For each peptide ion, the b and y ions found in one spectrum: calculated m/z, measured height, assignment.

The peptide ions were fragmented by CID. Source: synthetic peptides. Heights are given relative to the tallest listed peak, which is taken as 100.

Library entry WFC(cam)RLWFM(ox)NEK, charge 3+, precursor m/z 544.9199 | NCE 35
195.60 1 y3++
269.12 1 y4++
276.16 1 y2
325.65 1 b4++
334.15 7 b2
342.65 7 y5++
382.19 4 b5++
390.20 2 y3
435.69 3 y6++
475.23 9 b6++
492.24 2 y7++
494.19 2 b3
537.23 14 y4
570.29 4 y8++
650.29 100 b4
650.30 100 y9++
679.30 1 b9++
684.30 43 y5
723.84 49 y10++
743.82 28 b10++
763.37 2 b5
870.38 3 y6
949.45 1 b6
983.47 1 y7
1096.52 1 b7
1357.60 1 b9

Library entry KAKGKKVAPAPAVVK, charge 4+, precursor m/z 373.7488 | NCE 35
129.09 11 b4+++
147.11 4 y1
171.79 1 b5+++
173.13 2 y3++
193.13 1 b4++
200.14 2 b2
214.49 1 b6+++
246.18 7 y2
247.51 1 b7+++
257.17 99 y5++
257.18 99 b5++
271.19 3 b8+++
292.69 1 y6++
303.54 4 b9+++
327.21 100 y10+++
327.22 100 b10+++
341.22 14 y7++
345.25 21 y3
359.57 38 b11+++
376.74 1 y8++
383.25 4 b12+++
385.26 2 b4
388.92 3 y12+++
406.28 10 b8++
416.27 32 b13+++
416.29 32 y4
426.27 13 y9++
431.62 3 y13+++
449.29 8 b14+++
454.81 11 b9++
455.30 16 y14+++
490.32 76 y10++
490.32 76 b10++
513.34 63 y5
513.35 63 b5
554.37 1 y11++
574.37 5 b12++
584.38 2 y6
623.90 6 b13++
681.43 1 y7
682.44 1 y14++
811.55 1 b8
851.53 1 y9

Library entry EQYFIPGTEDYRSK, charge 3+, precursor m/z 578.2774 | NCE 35
234.14 1 y2
258.11 1 b2
277.16 1 y4++
334.67 1 y5++
390.25 1 y3
399.19 1 y6++
421.17 1 b3
449.72 1 y7++
478.23 2 y8++
526.75 100 y9++
553.31 2 y4
568.24 1 b4
583.30 8 y10++
656.83 33 y11++
668.34 1 y5
681.32 1 b5
738.36 43 y12++
750.34 1 b12++
778.38 1 b6
793.86 1 b13++
797.38 1 y6
802.39 1 y13++
835.40 1 b7
898.43 1 y7
936.45 1 b8
955.45 1 y8
1052.50 1 y9
1065.49 1 b9
1180.52 1 b10

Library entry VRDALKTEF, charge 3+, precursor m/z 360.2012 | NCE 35
166.09 17 y1
186.11 1 b3++
221.62 3 b4++
256.18 1 b2
278.17 8 b5++
295.13 1 y2
319.18 2 y5++
342.21 2 b6++
371.20 2 b3
392.74 1 b7++
396.18 1 y3
412.21 1 y7++
442.24 8 b4
457.26 100 b8++
490.26 1 y8++
524.27 12 y4
555.32 4 b5
637.36 2 y5
683.42 1 b6
708.39 1 y6

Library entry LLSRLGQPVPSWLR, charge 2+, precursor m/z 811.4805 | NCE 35
227.18 1 b2
288.20 4 y2
314.21 4 b3
433.27 3 b8++
470.31 22 b4
474.28 7 y3
520.29 3 y9++
531.33 5 b10++
561.31 6 y4
583.39 9 b5
640.41 16 b6
654.88 7 y11++
658.37 55 y5
698.40 29 y12++
724.42 7 b13++
754.94 17 y13++
757.44 19 y6
768.47 58 b7
854.49 92 y7
865.53 12 b8
964.59 100 b9
982.55 11 y8
1039.57 53 y9
1061.65 6 b10
1148.68 17 b11
1152.65 50 y10
1308.75 6 y11
1334.76 13 b12
1395.79 2 y12
1447.84 48 b13

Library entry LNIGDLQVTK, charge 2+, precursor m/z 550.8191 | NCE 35
228.13 52 b2
248.16 7 y2
294.69 1 y5++
341.22 17 b3
347.23 6 y3
352.20 1 y6++
380.71 1 y7++
398.24 3 b4
437.26 9 y8++
475.29 10 y4
494.28 6 y9++
513.27 6 b5
588.37 14 y5
626.35 3 b6
703.40 15 y6
754.41 3 b7
760.42 100 y7
853.48 4 b8
873.50 69 y8
954.53 9 b9
987.55 4 y9

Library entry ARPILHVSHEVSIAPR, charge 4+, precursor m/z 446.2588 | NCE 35
136.59 1 y2++
163.10 1 b3++
172.11 1 y3++
175.12 2 y1
219.64 1 b4++
228.15 3 b2
228.65 3 y4++
230.15 1 b6+++
263.17 1 b7+++
272.17 12 y5++
272.17 12 y2
276.19 1 b5++
292.18 1 b8+++
303.50 1 y8+++
321.70 4 y6++
325.20 1 b3
337.87 5 b9+++
343.21 33 y3
344.72 19 b6++
365.54 1 y10+++
386.22 1 y7++
394.25 5 b7++
411.22 10 y11+++
438.28 7 b4
454.75 3 y8++
456.29 19 y4
480.61 1 b13+++
486.61 1 y13+++
498.27 11 y9++
504.29 2 b14+++
506.30 17 b9++
518.96 2 y14+++
536.64 1 b15+++
543.32 100 y5
547.80 17 y10++
551.37 11 b5
570.82 83 b10++
571.00 83 y15+++
616.33 8 y11++
620.35 16 b11++
642.39 10 y6
688.43 2 b6
720.41 2 b13++
755.93 1 b14++
771.44 1 y7
777.94 1 y14++
787.49 2 b7
804.45 1 b15++
874.53 1 b8
908.49 1 y8
995.53 1 y9
1094.60 1 y10

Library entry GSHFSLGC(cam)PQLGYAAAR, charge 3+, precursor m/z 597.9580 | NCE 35
175.12 1 y1
215.10 1 b4++
246.16 3 y2
276.15 1 y5++
282.12 2 b3
304.66 1 y6++
315.16 1 b6++
317.19 7 y3
343.67 2 b7++
361.20 4 y7++
388.23 13 y4
423.68 12 b8++
425.23 2 y8++
429.19 2 b4
472.21 3 b9++
473.76 61 y9++
516.22 4 b5
536.24 38 b10++
551.29 22 y5
553.77 9 y10++
582.28 10 y11++
592.78 1 b11++
608.32 100 y6
621.29 20 b12++
629.30 5 b6
638.83 3 y12++
682.34 3 y13++
686.33 5 b7
702.82 27 b13++
721.40 25 y7
738.34 12 b14++
755.88 4 y14++
773.86 10 b15++
809.38 4 b16++
824.41 1 y15++
846.36 41 b8
849.46 3 y8
943.41 1 b9
946.51 10 y9
1071.47 3 b10
1106.54 1 y10
1184.55 1 b11
1241.57 1 b12

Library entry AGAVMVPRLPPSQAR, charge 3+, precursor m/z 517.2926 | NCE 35
175.12 5 y1
200.10 9 b3
231.13 2 y4++
246.16 1 y2
279.65 1 y5++
299.17 15 b4
328.18 9 y6++
374.21 1 y3
391.72 2 b8++
430.21 11 b5
448.26 10 b9++
461.25 6 y4
462.77 4 y8++
496.79 10 b10++
511.30 15 y9++
529.28 10 b6
545.32 4 b11++
558.30 7 y5
560.83 50 y10++
626.33 100 b7
626.35 100 y11++
655.35 9 y6
675.89 39 y12++
688.38 3 b14++
711.41 15 y13++
739.92 5 y14++
768.44 1 y7
782.43 1 b8
895.52 3 b9
1089.62 1 b11
1120.66 1 y10
1304.71 1 b13

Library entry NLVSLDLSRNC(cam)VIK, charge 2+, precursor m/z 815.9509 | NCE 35
228.13 1 b2
260.20 16 y2
327.20 44 b3
359.27 6 y3
414.23 11 b4
495.28 11 y8++
519.30 12 y4
527.32 9 b5
552.80 3 y9++
556.81 9 b10++
609.34 11 y10++
633.34 18 y5
636.82 60 b11++
642.35 19 b6
652.85 24 y11++
686.36 14 b12++
702.39 70 y12++
742.90 4 b13++
755.43 7 b7
758.93 15 y13++
789.44 20 y6
842.46 5 b8
876.47 34 y7
989.56 100 y8
998.56 28 b9
1104.58 58 y9
1112.61 20 b10
1217.67 20 y10
1272.64 28 b11
1304.70 76 y11
1371.70 87 b12
1403.77 18 y12
1484.79 71 b13

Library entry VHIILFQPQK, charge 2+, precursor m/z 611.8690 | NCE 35
237.13 44 b2
275.17 1 y2
350.22 53 b3
362.23 1 b6++
372.22 23 y3
426.26 1 b7++
437.26 1 y7++
463.30 18 b4
474.79 1 b8++
500.28 11 y4
538.82 1 b9++
562.33 31 y9++
576.39 29 b5
647.35 37 y5
723.46 20 b6
760.44 39 y6
851.51 30 b7
873.52 82 y7
948.57 1 b8
986.60 100 y8
1076.63 7 b9
1123.66 1 y9